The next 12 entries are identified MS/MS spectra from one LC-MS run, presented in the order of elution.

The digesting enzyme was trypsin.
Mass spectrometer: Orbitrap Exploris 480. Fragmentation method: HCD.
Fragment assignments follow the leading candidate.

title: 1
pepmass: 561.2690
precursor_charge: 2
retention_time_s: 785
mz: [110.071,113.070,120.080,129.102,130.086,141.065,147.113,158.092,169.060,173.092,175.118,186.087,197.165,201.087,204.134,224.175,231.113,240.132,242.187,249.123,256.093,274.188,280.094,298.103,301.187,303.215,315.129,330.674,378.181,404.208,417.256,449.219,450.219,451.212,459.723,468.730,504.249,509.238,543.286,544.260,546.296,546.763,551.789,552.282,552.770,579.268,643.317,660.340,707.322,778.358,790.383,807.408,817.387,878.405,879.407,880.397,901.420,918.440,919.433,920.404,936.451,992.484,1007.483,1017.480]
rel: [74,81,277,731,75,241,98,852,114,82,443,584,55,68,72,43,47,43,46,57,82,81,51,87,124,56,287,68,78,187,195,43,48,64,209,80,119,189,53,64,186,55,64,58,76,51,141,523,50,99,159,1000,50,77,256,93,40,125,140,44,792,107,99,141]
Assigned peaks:
175.118  y1 +R
303.215  y2 +K
417.256  y3 +N
546.296  y4 +E
660.340  y5 +N
330.674  y5^2
807.408  y6 +F
404.208  y6^2
936.451  y7 +E
468.730  y7^2
1007.483  y8 +A
504.249  y8^2
186.087  b2 +NA
315.129  b3 +E
643.317  y5-NH3
790.383  y6-NH3
918.440  y7-H2O
459.723  y7-H2O^2
169.060  b2-NH3
298.103  b3-NH3
158.092  a2
173.092  int. AE-CO
201.087  int. AE
120.080  imm F
Candidates: {"NAEFNENKR": "99%"}
Monoisotopic mass: 1120.5261 Da; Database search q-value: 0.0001; Measured neutral mass: 1120.523 Da

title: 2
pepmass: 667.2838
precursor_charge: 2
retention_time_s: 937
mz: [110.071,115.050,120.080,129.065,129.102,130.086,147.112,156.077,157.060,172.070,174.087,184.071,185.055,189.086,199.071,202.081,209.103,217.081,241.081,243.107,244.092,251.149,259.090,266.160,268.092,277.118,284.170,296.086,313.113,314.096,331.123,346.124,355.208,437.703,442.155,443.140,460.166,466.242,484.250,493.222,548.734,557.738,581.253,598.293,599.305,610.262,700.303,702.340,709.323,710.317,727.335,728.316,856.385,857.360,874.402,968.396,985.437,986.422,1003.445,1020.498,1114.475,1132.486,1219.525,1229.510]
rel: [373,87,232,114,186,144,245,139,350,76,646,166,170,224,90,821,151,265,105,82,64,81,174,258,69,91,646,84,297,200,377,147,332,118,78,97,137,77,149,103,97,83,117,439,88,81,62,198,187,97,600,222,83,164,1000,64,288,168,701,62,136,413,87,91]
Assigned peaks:
147.112  y1 +K
284.170  y2 +H
355.208  y3 +A
484.250  y4 +E
598.293  y5 +N
727.335  y6 +E
874.402  y7 +F
437.703  y7^2
1003.445  y8 +E
1132.486  y9 +E
1219.525  y10 +S
610.262  y10^2
202.081  b2 +NS
331.123  b3 +E
460.166  b4 +E
129.102  y1-H2O
130.086  y1-NH3
266.160  y2-H2O
466.242  y4-H2O
709.323  y6-H2O
856.385  y7-H2O
985.437  y8-H2O
986.422  y8-NH3
493.222  y8-H2O^2
1114.475  y9-H2O
557.738  y9-H2O^2
184.071  b2-H2O
185.055  b2-NH3
313.113  b3-H2O
314.096  b3-NH3
442.155  b4-H2O
443.140  b4-NH3
174.087  a2
189.086  int. SE-CO
199.071  int. SE-H2O
209.103  int. AH
217.081  int. SE
241.081  int. EE-H2O
244.092  int. EN
259.090  int. EE
277.118  int. EF
346.124  int. SEE
110.071  imm H
120.080  imm F
Candidates: {"NSEEFENEAHK": "99%"}
Monoisotopic mass: 1332.5582 Da; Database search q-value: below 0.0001; Measured neutral mass: 1332.553 Da

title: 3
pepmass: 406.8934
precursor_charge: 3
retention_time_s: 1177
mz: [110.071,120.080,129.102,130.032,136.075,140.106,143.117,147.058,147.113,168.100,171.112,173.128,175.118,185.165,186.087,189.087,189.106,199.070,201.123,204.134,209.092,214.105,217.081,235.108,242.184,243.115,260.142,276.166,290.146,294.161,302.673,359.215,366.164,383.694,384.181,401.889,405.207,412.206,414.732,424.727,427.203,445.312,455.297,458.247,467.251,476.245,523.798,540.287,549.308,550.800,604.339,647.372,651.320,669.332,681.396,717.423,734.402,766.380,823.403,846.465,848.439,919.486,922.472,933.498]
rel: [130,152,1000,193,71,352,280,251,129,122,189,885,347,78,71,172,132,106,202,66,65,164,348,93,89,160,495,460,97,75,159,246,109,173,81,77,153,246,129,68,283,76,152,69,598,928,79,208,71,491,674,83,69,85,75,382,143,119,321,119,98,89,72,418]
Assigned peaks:
147.113  y1 +K
204.134  y2 +G
445.312  y4 +LK
647.372  y6 +SD
734.402  y7 +S
848.439  y8 +N
424.727  y8^2
919.486  y9 +A
201.123  b2 +SL
129.102  y1-H2O
173.128  a2
Candidates: {"SLVANSSDLKGK": "90%"}
Monoisotopic mass: 1217.6616 Da; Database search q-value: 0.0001; Measured neutral mass: 1217.658 Da
Probable co-eluting peptide: KGLVGPELHDR/3 at m/z 407.56, with y1 175.118, y2 290.146, y3 427.203, b5 455.297, y4 540.287, y5 669.332, b7 681.396, y6 766.380, y7 823.403, y8 922.472

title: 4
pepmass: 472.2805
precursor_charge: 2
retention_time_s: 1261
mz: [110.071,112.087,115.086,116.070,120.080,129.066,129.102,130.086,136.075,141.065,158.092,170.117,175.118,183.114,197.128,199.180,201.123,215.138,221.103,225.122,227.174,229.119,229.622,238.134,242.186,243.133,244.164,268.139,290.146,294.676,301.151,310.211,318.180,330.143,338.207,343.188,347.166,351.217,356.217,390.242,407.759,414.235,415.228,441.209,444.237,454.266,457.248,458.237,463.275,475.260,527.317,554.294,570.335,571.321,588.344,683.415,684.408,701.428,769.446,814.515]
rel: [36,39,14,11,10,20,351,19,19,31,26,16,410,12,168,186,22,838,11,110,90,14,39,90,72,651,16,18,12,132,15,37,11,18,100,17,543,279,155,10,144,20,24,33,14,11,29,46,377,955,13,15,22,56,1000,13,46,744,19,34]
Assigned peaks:
175.118  y1 +R
290.146  y2 +D
347.166  y3 +G
475.260  y4 +K
238.134  y4^2
588.344  y5 +L
294.676  y5^2
701.428  y6 +L
351.217  y6^2
814.515  y7 +L
407.759  y7^2
243.133  b2 +EL
356.217  b3 +L
769.446  b7
158.092  y1-NH3
330.143  y3-NH3
457.248  y4-H2O
458.237  y4-NH3
229.622  y4-NH3^2
570.335  y5-H2O
571.321  y5-NH3
683.415  y6-H2O
684.408  y6-NH3
225.122  b2-H2O
338.207  b3-H2O
215.138  a2
463.275  prec-H2O^2
199.180  int. LL-CO
227.174  int. LL
242.186  int. LK
301.151  int. KGD
414.235  int. LKGD
112.087  imm R-NH3
Candidates: {"ELLLKGDR": "99%"}
Monoisotopic mass: 942.5498 Da; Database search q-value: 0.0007; Measured neutral mass: 942.546 Da

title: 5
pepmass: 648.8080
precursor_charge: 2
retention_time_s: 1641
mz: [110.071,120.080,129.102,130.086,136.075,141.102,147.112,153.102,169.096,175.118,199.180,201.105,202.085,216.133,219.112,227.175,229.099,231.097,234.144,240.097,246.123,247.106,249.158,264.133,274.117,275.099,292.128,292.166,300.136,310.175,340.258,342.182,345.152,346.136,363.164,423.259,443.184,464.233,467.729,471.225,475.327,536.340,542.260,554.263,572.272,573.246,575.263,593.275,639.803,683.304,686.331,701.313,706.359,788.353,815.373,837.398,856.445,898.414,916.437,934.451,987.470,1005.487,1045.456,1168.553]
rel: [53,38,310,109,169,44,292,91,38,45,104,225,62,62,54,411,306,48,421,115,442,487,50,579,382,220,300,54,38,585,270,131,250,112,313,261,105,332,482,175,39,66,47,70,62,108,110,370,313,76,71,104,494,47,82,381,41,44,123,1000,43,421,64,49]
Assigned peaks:
147.112  y1 +K
234.144  y2 +S
464.233  y4 +TE
593.275  y5 +E
706.359  y6 +I
837.398  y7 +M
467.729  y8^2 +P
1005.487  y9 +A
1168.553  y10 +Y
292.128  b2 +QY
363.164  b3 +A
129.102  y1-H2O
130.086  y1-NH3
216.133  y2-H2O
575.263  y5-H2O
987.470  y9-H2O
274.117  b2-H2O
275.099  b2-NH3
345.152  b3-H2O
346.136  b3-NH3
573.246  b5-H2O
686.331  b6-H2O
815.373  b7-H2O
1045.456  b9-H2O
264.133  a2
639.803  prec-H2O^2
141.102  int. AP-CO
169.096  int. AP
201.105  int. PM-CO
229.099  int. PM
231.097  int. ET
300.136  int. APM
342.182  int. PMI
471.225  int. PMIE
572.272  int. PMIET
701.313  int. PMIETE
136.075  imm Y
Candidates: {"QYAPMIETESK": "99%"}
Monoisotopic mass: 1295.6068 Da; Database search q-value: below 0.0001; Measured neutral mass: 1295.601 Da

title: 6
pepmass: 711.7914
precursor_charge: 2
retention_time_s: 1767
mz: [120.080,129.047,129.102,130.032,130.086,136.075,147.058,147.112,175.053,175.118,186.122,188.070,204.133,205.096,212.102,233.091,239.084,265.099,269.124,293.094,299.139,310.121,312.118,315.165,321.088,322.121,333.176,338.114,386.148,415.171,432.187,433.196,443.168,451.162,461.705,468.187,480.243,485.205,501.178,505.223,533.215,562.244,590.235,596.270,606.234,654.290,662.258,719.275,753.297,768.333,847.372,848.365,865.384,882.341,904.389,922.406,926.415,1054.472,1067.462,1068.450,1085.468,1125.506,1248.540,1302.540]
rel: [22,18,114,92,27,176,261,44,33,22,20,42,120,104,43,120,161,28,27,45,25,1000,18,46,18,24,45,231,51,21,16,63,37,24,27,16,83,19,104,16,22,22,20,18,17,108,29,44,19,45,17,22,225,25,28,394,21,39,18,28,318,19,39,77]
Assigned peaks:
147.112  y1 +K
204.133  y2 +G
333.176  y3 +E
480.243  y4 +F
654.290  y5 +C[+71.0371]
768.333  y6 +N
865.384  y7 +P
433.196  y7^2
922.406  y8 +G
461.705  y8^2
1085.468  y9 +Y
1248.540  y10 +Y
338.114  b2 +C[+71.0371]Y
501.178  b3 +Y
129.102  y1-H2O
130.086  y1-NH3
186.122  y2-H2O
315.165  y3-H2O
847.372  y7-H2O
848.365  y7-NH3
904.389  y8-H2O
1067.462  y9-H2O
1068.450  y9-NH3
147.058  a1
310.121  a2
212.102  int. PN
269.124  int. GPN
322.121  int. C[+71.0371]F
386.148  int. PNC[+71.0371]
432.187  int. YGPN
443.168  int. GPNC[+71.0371]
451.162  int. C[+71.0371]FE
533.215  int. PNC[+71.0371]F
662.258  int. PNC[+71.0371]FE
719.275  int. PNC[+71.0371]FEG
120.080  imm F
136.075  imm Y
Candidates: {"C[+71.0371]YYGPNC[+71.0371]FEGK": "90%"}
Measured neutral mass: 1421.568 Da

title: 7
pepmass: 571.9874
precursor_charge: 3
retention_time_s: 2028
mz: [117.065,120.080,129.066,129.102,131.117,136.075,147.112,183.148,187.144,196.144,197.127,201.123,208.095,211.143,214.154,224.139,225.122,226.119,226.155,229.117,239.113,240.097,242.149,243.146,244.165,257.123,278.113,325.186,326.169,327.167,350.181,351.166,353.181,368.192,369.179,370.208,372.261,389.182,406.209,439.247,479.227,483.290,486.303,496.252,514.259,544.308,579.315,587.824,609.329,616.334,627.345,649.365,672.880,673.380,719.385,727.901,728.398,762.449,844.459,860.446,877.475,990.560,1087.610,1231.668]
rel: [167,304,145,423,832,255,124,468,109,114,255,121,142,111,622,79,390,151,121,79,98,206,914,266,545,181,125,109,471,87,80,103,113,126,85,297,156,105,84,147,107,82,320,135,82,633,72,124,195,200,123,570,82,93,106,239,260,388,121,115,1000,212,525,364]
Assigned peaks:
147.112  y1 +K
244.165  y2 +P
372.261  y3 +K
486.303  y4 +N
649.365  y5 +Y
325.186  y5^2
762.449  y6 +L
877.475  y7 +D
439.247  y7^2
990.560  y8 +I
1087.610  y9 +P
544.308  y9^2
587.824  y10^2 +S
1231.668  y11 +G
616.334  y11^2
672.880  y12^2 +I
242.149  b2 +IQ
370.208  b3 +Q
483.290  b4 +I
627.345  b6 +GS
129.102  y1-H2O
226.155  y2-H2O
860.446  y7-NH3
579.315  y10-NH3^2
727.901  y13-H2O^2
728.398  y13-NH3^2
224.139  b2-H2O
225.122  b2-NH3
353.181  b3-NH3
609.329  b6-H2O
214.154  a2
183.148  int. PI-CO
201.123  int. ID-CO
211.143  int. PI
229.117  int. ID
243.146  int. NK
257.123  int. QQ
278.113  int. YN
326.169  int. PID
406.209  int. YNK
136.075  imm Y
673.380  y12^2+i
Candidates: {"IQQIGSPIDLYNKPK": "99%"}
Monoisotopic mass: 1712.9461 Da; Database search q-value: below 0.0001; Measured neutral mass: 1712.940 Da

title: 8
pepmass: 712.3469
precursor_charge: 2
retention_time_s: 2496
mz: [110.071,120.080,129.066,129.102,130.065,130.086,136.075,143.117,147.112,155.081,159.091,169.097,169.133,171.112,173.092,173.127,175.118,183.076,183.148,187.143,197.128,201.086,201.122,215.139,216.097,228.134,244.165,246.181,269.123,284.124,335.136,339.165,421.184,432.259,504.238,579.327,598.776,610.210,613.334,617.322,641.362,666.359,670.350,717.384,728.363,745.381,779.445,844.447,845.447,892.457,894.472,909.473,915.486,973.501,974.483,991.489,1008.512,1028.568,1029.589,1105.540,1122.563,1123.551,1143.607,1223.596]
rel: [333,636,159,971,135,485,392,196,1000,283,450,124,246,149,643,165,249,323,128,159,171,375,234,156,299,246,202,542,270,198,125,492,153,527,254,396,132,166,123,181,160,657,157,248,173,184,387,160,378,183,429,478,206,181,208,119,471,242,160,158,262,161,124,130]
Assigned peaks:
147.112  y1 +K
246.181  y2 +V
432.259  y3 +W
579.327  y4 +F
666.359  y5 +S
779.445  y6 +L
894.472  y7 +D
1008.512  y8 +N
1122.563  y9 +N
1223.596  y10 +T
201.086  b2 +EA
129.102  y1-H2O
130.086  y1-NH3
991.489  y8-NH3
183.076  b2-H2O
284.124  b3-H2O
173.092  a2
173.127  int. LS-CO
201.122  int. LS
216.097  int. TN
421.184  int. SFW
120.080  imm F
159.091  imm W
Candidates: {"EATNNDLSFWVK": "99%"}
Monoisotopic mass: 1422.6779 Da; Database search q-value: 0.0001; Measured neutral mass: 1422.679 Da

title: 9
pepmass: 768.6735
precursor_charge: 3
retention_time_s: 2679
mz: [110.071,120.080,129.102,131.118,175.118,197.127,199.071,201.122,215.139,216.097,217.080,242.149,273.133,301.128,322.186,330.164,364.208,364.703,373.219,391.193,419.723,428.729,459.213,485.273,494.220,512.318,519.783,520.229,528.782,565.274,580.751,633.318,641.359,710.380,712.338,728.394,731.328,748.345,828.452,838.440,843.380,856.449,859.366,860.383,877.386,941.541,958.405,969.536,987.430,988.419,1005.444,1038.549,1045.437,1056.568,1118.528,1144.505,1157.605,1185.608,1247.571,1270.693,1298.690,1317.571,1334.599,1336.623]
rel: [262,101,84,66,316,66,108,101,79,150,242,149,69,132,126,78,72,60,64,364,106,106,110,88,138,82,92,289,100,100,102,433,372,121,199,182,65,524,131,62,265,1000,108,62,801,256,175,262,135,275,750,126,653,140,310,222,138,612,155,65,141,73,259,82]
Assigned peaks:
175.118  y1 +R
322.186  y2 +F
565.274  y4 +NE
712.338  y5 +F
843.380  y6 +M
958.405  y7 +D
1045.437  y8 +S
1144.505  y9 +V
301.128  b2 +HY
459.213  b7^2
580.751  b9^2 +NE
273.133  a2
110.071  imm H
120.080  imm F
Candidates: {"HYKIEMDNEVSDMFNEFR": "99%"}
Monoisotopic mass: 2302.9987 Da; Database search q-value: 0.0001; Measured neutral mass: 2302.999 Da
Probable co-eluting peptide: IRELESQISELQEDLESER/3 at m/z 768.38, with y3 391.193, b4 512.318, y5 633.318, b5 641.359, b6 728.394, y6 748.345, b7 856.449, y7 877.386, b8 969.536, y8 1005.444, b9 1056.568, y9 1118.528, b10 1185.608, y10 1247.571, b11 1298.690, y11 1334.599

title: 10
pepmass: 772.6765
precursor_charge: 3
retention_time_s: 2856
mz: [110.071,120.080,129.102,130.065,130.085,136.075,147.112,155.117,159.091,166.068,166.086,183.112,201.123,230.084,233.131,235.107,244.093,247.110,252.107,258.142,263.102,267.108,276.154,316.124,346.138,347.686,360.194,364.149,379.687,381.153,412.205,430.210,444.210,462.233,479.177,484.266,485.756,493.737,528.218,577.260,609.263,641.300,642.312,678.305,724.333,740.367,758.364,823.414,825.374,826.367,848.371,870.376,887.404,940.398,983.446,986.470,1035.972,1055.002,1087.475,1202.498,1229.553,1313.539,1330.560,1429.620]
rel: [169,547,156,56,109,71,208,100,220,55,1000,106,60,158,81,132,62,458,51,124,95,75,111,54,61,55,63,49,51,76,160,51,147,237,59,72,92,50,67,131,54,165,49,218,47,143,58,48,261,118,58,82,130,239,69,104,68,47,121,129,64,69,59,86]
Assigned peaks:
147.112  y1 +K
276.154  y2 +E
462.233  y3 +W
577.260  y4 +D
678.305  y5 +T
825.374  y6 +F
940.398  y7 +D
1087.475  y8 +F
1202.498  y9 +D
1330.560  y10 +Q
1429.620  y11 +V
848.371  y13^2 +HE
247.110  b2 +VM(ox)
360.194  b3 +L
758.364  b6 +FNH
379.687  b6^2
887.404  b7 +E
444.210  b7^2
986.470  b8 +V
493.737  b8^2
1229.553  b10 +QD
870.376  b14^2
129.102  y1-H2O
130.085  y1-NH3
258.142  y2-H2O
1313.539  y10-NH3
183.112  b2-CH4SO
235.107  int. DF-CO
244.093  int. QD
252.107  int. NH
263.102  int. DF
267.108  int. HE
346.138  int. DFT-H2O
364.149  int. DFT
381.153  int. NHE
479.177  int. DFTD
528.218  int. FNHE
110.071  imm H
120.080  imm F
159.091  imm W
Candidates: {"VM(ox)LFNHEVQDFDFTDWEK": "99%"}
Monoisotopic mass: 2315.0205 Da; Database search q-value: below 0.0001; Measured neutral mass: 2315.008 Da

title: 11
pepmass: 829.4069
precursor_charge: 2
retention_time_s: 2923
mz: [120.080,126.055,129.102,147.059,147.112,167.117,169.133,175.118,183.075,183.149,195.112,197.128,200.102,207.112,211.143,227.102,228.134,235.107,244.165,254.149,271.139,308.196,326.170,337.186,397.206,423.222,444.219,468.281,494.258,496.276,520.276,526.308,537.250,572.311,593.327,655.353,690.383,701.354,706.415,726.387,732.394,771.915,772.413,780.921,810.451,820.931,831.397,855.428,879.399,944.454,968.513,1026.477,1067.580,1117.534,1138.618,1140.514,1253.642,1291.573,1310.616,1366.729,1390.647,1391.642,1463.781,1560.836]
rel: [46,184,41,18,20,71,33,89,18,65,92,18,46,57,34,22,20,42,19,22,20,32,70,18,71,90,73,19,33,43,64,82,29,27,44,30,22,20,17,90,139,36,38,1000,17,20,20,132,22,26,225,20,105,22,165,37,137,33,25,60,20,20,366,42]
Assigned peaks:
147.112  y1 +K
537.250  y5
879.399  y8 +NDI
1026.477  y9 +F
1140.514  y10 +N
1310.616  y12 +GI
235.107  b2 +SF
129.102  y1-H2O
207.112  a2
120.080  imm F
Candidates: {"SFLGINFNDITSSDK": "90%"}
Monoisotopic mass: 1656.7995 Da; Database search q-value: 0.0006; Measured neutral mass: 1656.799 Da

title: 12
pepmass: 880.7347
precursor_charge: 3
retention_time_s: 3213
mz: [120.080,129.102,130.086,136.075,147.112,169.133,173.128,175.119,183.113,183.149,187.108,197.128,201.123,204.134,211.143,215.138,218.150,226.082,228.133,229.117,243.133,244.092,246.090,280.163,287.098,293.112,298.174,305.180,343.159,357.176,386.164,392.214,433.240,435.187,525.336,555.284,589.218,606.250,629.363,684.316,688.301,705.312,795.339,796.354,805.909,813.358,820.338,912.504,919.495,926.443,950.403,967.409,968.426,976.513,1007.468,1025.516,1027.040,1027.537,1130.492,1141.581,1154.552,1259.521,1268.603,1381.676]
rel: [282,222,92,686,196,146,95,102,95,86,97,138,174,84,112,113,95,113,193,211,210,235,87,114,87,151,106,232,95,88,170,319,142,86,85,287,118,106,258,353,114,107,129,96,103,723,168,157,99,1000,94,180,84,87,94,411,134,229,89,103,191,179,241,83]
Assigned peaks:
147.112  y1 +K
218.150  y2 +A
305.180  y3 +S
392.214  y4 +S
555.284  y5 +Y
684.316  y6 +E
813.358  y7 +E
926.443  y8 +I
1025.516  y9 +V
1154.552  y10 +E
1268.603  y11 +N
1381.676  y12 +L
386.164  b4
606.250  b6 +YG
705.312  b7 +V
820.338  b8 +D
967.409  b9 +F
1130.492  b10 +Y
1259.521  b11 +E
130.086  y1-NH3
201.123  y2-NH3
795.339  y7-H2O
589.218  b6-NH3
688.301  b7-NH3
950.403  b9-NH3
129.102  a2
215.138  int. EL-CO
226.082  int. NE-H2O
228.133  int. LN
229.117  int. EV
243.133  int. EL
244.092  int. NE
287.098  int. GND
293.112  int. YE
343.159  int. NEV
357.176  int. ELN
435.187  int. DYGV
120.080  imm F
136.075  imm Y
Candidates: {"VGNDYGVDFYELNEVIEEYSSAK": "99%"}
Monoisotopic mass: 2639.1915 Da; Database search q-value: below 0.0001; Measured neutral mass: 2639.182 Da